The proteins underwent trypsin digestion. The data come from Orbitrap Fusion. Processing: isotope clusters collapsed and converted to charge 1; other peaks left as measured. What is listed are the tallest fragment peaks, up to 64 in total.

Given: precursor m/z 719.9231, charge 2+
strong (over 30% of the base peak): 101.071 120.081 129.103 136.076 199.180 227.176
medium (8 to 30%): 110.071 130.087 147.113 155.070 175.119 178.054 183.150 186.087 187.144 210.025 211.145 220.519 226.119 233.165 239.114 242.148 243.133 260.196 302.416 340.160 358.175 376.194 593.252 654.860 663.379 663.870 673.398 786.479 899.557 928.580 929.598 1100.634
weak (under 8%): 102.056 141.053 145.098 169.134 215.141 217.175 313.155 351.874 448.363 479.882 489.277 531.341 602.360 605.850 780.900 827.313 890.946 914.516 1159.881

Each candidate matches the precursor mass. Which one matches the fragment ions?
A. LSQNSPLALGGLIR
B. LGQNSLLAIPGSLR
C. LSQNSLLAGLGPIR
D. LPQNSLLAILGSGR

Best fit: D

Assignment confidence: 0.99
Labelled peaks: Q immonium at 101.071 | y1 at 175.119 | a2 at 183.150 | b2 at 211.145 | internal-PQN at 340.160 | y4 at 376.194 | y5 at 489.277 | y6 at 602.360 | y12-H2O 2+ at 605.850 | y13-NH3 2+ at 654.860 | y13 2+ at 663.379 | y7 at 673.398 | y8 at 786.479 | y9 at 899.557 | y11 at 1100.634